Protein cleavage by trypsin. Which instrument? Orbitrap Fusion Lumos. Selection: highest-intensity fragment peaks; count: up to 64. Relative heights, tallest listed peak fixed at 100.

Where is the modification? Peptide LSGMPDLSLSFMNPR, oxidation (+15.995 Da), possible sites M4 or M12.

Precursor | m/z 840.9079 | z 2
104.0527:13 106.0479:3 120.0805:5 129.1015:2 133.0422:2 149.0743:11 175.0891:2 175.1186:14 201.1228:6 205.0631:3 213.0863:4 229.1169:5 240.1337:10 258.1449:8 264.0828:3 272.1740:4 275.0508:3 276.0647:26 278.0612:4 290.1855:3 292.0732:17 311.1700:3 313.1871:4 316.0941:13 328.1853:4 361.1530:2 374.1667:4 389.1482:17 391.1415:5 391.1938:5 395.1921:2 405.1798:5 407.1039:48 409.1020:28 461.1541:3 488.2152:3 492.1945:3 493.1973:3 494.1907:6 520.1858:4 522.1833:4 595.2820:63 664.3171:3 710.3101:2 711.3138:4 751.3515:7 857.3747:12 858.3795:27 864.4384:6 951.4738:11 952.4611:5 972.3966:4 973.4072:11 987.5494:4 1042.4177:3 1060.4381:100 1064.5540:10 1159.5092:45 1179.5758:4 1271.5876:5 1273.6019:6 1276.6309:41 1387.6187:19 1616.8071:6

What is seen for y8 at 951.4738, y9 at 1064.5540 and y11 at 1276.6309 fits M4 and does not fit M12. M4 is the site: LSGM(+15.99)PDLSLSFMNPR.

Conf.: secure
Assignments:
m/z 175.1186: y1
m/z 272.1740: y2
m/z 664.3171: y5
m/z 751.3515: y6
m/z 864.4384: y7
m/z 951.4738: y8
m/z 1064.5540: y9
m/z 1179.5758: y10
m/z 1276.6309: y11
m/z 201.1228: b2
m/z 258.1449: b3
m/z 405.1798: b4
m/z 240.1337: b3-H2O
m/z 389.1482: internal-SGM(+15.99)P
m/z 104.0527: M immonium
m/z 120.0805: F immonium